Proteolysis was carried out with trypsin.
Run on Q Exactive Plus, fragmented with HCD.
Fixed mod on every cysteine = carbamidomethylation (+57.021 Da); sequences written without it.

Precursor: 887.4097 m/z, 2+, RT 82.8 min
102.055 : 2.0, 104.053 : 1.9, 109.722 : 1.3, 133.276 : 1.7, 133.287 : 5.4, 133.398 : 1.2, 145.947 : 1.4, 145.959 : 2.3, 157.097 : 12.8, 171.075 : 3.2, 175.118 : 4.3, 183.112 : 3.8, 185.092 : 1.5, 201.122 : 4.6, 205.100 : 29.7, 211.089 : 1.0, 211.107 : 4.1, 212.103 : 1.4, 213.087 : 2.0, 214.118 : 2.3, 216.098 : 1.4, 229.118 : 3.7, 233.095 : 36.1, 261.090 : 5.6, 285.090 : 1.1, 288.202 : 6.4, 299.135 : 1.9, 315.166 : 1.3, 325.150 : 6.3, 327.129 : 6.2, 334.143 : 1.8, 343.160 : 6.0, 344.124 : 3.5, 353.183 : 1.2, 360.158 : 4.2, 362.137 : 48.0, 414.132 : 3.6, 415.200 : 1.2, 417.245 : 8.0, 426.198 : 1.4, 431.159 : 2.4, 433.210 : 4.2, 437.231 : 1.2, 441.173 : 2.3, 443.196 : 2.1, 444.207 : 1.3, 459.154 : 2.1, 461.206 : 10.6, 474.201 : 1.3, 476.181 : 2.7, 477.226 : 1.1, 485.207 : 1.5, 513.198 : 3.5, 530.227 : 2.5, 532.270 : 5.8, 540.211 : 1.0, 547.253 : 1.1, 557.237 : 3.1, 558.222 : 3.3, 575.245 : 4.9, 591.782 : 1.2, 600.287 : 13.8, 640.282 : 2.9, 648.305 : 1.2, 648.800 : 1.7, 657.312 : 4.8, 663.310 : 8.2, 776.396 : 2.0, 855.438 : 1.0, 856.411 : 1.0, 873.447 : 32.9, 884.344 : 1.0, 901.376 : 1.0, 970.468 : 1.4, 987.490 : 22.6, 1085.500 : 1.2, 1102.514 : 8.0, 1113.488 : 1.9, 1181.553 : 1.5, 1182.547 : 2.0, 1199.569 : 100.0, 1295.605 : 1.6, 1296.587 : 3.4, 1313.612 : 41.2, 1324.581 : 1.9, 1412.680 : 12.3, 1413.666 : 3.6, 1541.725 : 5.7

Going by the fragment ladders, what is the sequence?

From precursor m/z 887.4097 and charge 2+, the neutral mass comes to 1772.805 Da.

Here is the y series, read from the C-terminus and starting from water plus a proton (19.018):
y1 175.118: +156.100 = R
y2 288.202: +113.084 = L/I
y3 417.245: +129.043 = E
y4 532.270: +115.025 = D
y5 663.310: +131.040 = M
y6 776.396: +113.086 = L/I
y7 873.447: +97.051 = P
y8 987.490: +114.043 = N
y9 1102.514: +115.024 = D
y10 1199.569: +97.055 = P
y11 1313.612: +114.043 = N
y12 1412.680: +99.068 = V
y13 1541.725: +129.045 = E
Difference between MH+ and the last y ion: 232.09 = a gap, perhaps M + T

b ions in order from the N-terminus, measured from a proton (1.007):
b2 233.095: +232.088 = a gap, perhaps M + T
b3 362.137: +129.042 = E
b4 461.206: +99.069 = V
b5 575.245: +114.039 = N
b ion 901.376: +326.131 = a mass that would fit Y + Y

So far the sequence reads {232.088}EVNPDNPLMDELR, with masses in place of the unread parts. L is written for L/I.

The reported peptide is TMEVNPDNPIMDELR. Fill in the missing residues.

232.088 = TM (calculated 232.088)
Calculated mass 1772.807 Da; observed 1772.805 Da.

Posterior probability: 99%
Labelled peaks:
102.055  immonium E
104.053  immonium M
175.118  y1
185.092  int. PD-CO
201.122  int. EV-CO
205.100  a2
211.107  int. EV-H2O
212.103  int. NP
213.087  int. PD
214.118  int. VN
229.118  int. EV
233.095  b2
261.090  int. ME
288.202  y2
325.150  int. EVN-H2O
327.129  int. NPD
334.143  a3
343.160  int. EVN
344.124  b3-H2O
360.158  int. MEV
362.137  b3
417.245  y3
426.198  int. VNPD
433.210  a4
437.231  y7++
441.173  int. NPDN
443.196  b4-H2O
461.206  b4
474.201  int. MEVN
532.270  y4
547.253  a5
557.237  b5-H2O
558.222  b5-NH3
575.245  b5
600.287  y10++
648.305  y11-H2O++
648.800  y11-NH3++
657.312  y11++
663.310  y5
776.396  y6
855.438  y7-H2O
873.447  y7
884.344  b8-NH3
901.376  b8
970.468  y8-NH3
987.490  y8
1085.500  y9-NH3
1102.514  y9
1181.553  y10-H2O
1182.547  y10-NH3
1199.569  y10
1295.605  y11-H2O
1296.587  y11-NH3
1313.612  y11
1412.680  y12
1541.725  y13